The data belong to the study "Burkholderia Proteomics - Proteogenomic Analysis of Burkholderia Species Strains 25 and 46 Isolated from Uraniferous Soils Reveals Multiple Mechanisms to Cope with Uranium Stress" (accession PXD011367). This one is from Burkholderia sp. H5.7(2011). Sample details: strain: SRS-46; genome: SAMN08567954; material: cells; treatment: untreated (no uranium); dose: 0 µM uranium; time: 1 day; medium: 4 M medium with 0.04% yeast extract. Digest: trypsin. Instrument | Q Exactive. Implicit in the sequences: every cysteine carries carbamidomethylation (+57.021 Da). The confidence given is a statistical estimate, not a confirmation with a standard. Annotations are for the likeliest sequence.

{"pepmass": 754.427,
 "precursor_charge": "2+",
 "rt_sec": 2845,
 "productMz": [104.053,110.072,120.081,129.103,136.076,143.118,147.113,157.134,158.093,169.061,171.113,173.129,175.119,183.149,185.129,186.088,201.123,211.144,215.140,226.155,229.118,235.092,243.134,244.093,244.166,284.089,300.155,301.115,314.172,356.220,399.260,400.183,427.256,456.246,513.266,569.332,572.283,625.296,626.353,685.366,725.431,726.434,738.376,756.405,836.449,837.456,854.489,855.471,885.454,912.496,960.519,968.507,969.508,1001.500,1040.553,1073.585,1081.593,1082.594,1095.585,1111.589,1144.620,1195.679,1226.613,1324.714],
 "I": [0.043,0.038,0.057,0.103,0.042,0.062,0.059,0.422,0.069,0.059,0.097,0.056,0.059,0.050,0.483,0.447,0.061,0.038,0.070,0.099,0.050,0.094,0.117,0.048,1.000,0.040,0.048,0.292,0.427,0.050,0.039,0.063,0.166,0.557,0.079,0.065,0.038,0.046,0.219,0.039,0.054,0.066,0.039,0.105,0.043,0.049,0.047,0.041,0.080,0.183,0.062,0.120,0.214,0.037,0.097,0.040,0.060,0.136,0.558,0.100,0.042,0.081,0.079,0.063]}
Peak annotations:
y1-H2O	129.103
GI-CO internal	143.118
y1	147.113
a2	157.134
GI internal	171.113
IP-CO internal	183.149
b2	185.129
LD-CO internal	201.123
IP internal	211.144
LE-CO internal	215.140
y2-H2O	226.155
LD internal	229.118
LE internal	243.134
DQ internal	244.093
y2	244.166
b3	314.172
LEL internal	356.220
a4	399.260
DQVG internal	400.183
b4	427.256
y4	456.246
y5	569.332
y6	626.353
y8-NH3	836.449
y9	968.507
y10	1081.593
Plausible peptides:
1) ALELLDQVGIPDPK (very strong, 99%)
Modifications: none; Chemical formula: C68H114N16O22; Matched intensity: 55%; Backbone bonds with an ion: 9 of 13; From protein: Peptide ABC transporter ATP-binding protein (dppD, A0AAU8UV66); Measured neutral mass: 1506.839 Da
Probable co-eluting peptide: NADIPIFLYGETR (2+), giving y1 175.119, b2 186.088, b3 301.115, y5 625.296, y6 738.376, y7 885.454, y9 1095.585